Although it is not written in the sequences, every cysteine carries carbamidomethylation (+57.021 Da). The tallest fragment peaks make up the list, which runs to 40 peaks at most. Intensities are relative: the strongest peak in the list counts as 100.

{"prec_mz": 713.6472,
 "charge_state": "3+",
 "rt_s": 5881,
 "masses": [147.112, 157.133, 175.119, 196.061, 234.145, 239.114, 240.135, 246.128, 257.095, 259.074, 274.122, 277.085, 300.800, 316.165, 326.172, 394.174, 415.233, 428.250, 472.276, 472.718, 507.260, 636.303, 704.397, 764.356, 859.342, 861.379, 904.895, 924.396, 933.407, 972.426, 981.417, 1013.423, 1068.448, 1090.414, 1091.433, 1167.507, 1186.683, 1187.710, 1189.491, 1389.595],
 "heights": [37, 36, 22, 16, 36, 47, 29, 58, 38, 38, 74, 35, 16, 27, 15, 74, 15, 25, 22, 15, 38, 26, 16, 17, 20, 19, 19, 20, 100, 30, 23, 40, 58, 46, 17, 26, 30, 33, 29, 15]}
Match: no reliable match
Precursor neutral mass: 2137.920 Da

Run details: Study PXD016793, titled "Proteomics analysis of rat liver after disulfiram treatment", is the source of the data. Derived from Rattus norvegicus. Recorded for this sample: strain: Sprague-Dawley; material: liver; treatment: disulfiram; dose: 100 mg/kg body weight; medium: standard diet; time: 12 weeks. Proteins were cut into peptides with trypsin. Measured on Q Exactive (HCD).